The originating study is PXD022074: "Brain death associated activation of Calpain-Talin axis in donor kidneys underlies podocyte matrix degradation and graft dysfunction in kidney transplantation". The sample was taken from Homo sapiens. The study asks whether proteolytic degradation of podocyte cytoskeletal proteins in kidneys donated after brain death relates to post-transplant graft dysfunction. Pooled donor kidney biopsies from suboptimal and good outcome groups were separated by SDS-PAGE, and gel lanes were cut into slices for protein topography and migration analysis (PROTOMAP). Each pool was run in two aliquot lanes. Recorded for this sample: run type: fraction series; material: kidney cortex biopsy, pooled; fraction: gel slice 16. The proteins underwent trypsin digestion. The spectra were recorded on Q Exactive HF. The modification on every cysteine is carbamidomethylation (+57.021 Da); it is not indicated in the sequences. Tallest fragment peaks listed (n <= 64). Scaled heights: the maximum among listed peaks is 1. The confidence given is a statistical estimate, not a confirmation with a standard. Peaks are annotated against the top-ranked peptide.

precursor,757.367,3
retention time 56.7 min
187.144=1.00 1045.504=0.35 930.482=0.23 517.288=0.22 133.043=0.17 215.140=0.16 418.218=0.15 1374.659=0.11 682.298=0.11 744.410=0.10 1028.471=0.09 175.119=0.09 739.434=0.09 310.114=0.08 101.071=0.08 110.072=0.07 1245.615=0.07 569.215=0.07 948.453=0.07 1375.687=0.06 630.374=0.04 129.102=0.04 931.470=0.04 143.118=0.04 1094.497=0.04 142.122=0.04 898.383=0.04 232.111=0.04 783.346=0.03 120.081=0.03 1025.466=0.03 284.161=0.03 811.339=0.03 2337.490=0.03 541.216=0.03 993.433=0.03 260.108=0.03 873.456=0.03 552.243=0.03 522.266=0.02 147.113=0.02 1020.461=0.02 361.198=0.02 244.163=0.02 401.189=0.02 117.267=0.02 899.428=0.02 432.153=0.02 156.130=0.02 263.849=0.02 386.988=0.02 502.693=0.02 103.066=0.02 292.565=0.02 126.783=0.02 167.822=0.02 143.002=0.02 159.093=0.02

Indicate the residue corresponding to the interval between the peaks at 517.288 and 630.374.
A gap of 113.086 fits leucine or isoleucine (L/I), residue mass 113.084.

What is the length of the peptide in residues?
Residue count: 20.

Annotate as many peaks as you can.
110.072 is immonium H | 133.043 is immonium C(cam) | 159.093 is immonium W | 175.119 is y1 | 187.144 is a2 | 215.140 is b2 | 232.111 is CV-CO internal | 260.108 is CV internal | 310.114 is GDH internal | 361.198 is y2 | 401.189 is y3-NH3 | 418.218 is y3 | 432.153 is CVGD internal | 517.288 is y4 | 630.374 is y5 | 744.410 is y6 | 783.346 is b7 | 873.456 is y7 | 930.482 is y8 | 948.453 is y17++ | 1025.466 is b9 | 1028.471 is y18++ | 1045.504 is y9 | 1094.497 is b10-H2O | 1245.615 is y11 | 1374.659 is y12

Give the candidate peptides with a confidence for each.
TICVGDHIESIN[Deamidated]GENIVGWR
Reliability: 0.99